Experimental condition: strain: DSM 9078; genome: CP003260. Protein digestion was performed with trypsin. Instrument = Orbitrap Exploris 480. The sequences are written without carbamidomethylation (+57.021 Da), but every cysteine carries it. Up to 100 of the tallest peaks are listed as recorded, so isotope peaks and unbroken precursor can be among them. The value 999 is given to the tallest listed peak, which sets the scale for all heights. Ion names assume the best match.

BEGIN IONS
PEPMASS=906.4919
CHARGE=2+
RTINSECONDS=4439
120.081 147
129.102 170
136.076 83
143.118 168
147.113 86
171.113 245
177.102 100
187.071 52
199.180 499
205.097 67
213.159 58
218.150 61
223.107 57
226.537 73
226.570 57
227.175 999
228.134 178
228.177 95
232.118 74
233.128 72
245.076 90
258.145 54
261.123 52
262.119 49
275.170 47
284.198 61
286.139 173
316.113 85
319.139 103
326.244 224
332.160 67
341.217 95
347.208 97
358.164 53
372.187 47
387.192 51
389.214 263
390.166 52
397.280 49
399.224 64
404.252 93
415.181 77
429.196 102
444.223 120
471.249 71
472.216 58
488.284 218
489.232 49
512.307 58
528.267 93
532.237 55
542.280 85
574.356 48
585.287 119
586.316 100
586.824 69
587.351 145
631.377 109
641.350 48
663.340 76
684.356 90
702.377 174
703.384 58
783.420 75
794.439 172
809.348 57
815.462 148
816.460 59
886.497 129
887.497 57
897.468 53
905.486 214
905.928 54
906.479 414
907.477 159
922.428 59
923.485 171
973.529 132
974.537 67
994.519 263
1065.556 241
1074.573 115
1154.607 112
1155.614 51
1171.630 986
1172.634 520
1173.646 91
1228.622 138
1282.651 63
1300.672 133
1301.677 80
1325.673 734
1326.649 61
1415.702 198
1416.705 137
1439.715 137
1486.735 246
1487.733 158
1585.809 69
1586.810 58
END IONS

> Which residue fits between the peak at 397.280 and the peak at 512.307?
The observed gap, 115.027, agrees with the residue mass of aspartate (D), 115.027.

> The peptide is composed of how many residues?
A total of 17 residues.

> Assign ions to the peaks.
- 147.113: y(1)
- 275.170: y(2)
- 389.214: y(3)
- 488.284: y(4)
- 587.351: y(5)
- 702.377: y(6)
- 815.462: y(7)
- 886.497: y(8)
- 973.529: y(9)
- 1074.573: y(10)
- 1171.630: y(11)
- 586.316: y(11)++
- 1300.672: y(12)
- 1415.702: y(13)
- 1486.735: y(14)
- 1585.809: y(15)
- 227.175: b(2)
- 326.244: b(3)
- 397.280: b(4)
- 512.307: b(5)
- 641.350: b(6)
- 129.102: y(1)-H2O
- 258.145: y(2)-NH3
- 372.187: y(3)-NH3
- 1154.607: y(11)-NH3
- 1282.651: y(12)-H2O
- 199.180: a(2)
- 187.071: internal-AD
- 213.159: internal-LV
- 245.076: internal-DE
- 284.198: internal-LVA
- 286.139: internal-VAD
- 316.113: internal-ADE
- 399.224: internal-LVAD
- 415.181: internal-VADE
- 585.287: internal-PTSALD
- 228.177: b(2) M+1
- 703.384: y(6) M+1
- 816.460: y(7) M+1
- 887.497: y(8) M+1
- 974.537: y(9) M+1
- 1155.614: y(11)-NH3 M+1
- 1172.634: y(11) M+1
- 1173.646: y(11) M+2
- 1301.677: y(12) M+1
- 1416.705: y(13) M+1
- 1487.733: y(14) M+1
- 1586.810: y(15) M+1

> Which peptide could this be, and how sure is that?
LLVADEPTSALDVVNQK 99%
Likely also present: AVGFNPYAAEYGGISVAK [z=2] - b(2) 171.113, y(2) 218.150, b(3) 228.134, y(4) 404.252, y(6) 574.356, y(7) 631.377, y(8) 794.439, y(9) 923.485, y(10) 994.519, y(11) 1065.556, y(12) 1228.622, y(13) 1325.673, y(14) 1439.715